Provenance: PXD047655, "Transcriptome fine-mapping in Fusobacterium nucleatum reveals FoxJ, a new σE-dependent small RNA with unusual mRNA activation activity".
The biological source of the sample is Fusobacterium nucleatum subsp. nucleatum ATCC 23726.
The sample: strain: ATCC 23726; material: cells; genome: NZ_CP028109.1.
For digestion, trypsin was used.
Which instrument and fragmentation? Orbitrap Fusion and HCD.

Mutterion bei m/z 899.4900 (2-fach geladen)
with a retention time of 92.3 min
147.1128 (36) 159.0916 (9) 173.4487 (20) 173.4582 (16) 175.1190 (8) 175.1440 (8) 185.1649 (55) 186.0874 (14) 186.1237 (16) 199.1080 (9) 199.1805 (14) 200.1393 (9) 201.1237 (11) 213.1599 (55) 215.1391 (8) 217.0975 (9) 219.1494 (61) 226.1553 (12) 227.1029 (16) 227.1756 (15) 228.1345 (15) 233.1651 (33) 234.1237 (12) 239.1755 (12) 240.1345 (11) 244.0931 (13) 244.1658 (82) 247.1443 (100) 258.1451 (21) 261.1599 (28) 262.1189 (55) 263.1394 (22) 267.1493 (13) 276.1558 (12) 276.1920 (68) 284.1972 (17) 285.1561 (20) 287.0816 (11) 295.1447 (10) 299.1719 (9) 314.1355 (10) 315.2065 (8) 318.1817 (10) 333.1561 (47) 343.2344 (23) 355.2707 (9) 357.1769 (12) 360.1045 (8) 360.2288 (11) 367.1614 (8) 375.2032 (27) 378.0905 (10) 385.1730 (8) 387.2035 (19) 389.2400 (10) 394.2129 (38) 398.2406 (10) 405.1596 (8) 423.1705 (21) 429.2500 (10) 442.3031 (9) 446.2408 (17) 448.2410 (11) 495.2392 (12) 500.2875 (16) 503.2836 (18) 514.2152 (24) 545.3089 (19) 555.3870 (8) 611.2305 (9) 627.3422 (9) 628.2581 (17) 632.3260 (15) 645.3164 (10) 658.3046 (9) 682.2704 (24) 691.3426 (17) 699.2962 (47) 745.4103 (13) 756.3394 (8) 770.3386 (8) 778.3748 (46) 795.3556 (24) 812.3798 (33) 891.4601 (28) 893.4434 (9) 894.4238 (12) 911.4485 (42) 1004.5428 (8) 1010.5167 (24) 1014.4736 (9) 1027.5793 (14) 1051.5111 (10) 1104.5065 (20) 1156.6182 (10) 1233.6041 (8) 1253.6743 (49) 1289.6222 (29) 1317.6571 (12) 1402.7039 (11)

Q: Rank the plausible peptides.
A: VLFNAPESAENAIVVPK
Probability correct: 0.99
Competing matches: none close

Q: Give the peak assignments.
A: 244.1658 [y2]; 213.1599 [b2]; 185.1649 [a2]; 1253.6743 [y12]; 333.1561 [internal-FNA]; 147.1128 [y1]; 375.2032 [internal-LFN]; 514.2152 [internal-PESAE]; 343.2344 [y3]; 545.3089 [b5]; 628.2581 [internal-PESAEN]; 446.2408 [internal-LFNA]; 284.1972 [internal-AIV]; 1027.5793 [y10]; 226.1553 [y2-H2O]; 360.2288 [b3]; 314.1355 [internal-PES]; 398.2406 [internal-NAIV]; 1156.6182 [y11]; 627.3422 [y12++]; 442.3031 [y4]; 299.1719 [internal-NAI]; 555.3870 [y5]; 385.1730 [internal-APES]
Further peaks fit a co-eluting peptide: VFFLGKDEDIENLEK, 2+, precursor 898.46. Ions: 247.1443 [b2]; 276.1558 [y2]; 389.2400 [y3]; 394.2129 [b3]; 503.2836 [y4]; 632.3260 [y5]; 745.4103 [y6]; 1051.5111 [b9]; 1104.5065 [y9]; 1289.6222 [y11]; 1402.7039 [y12]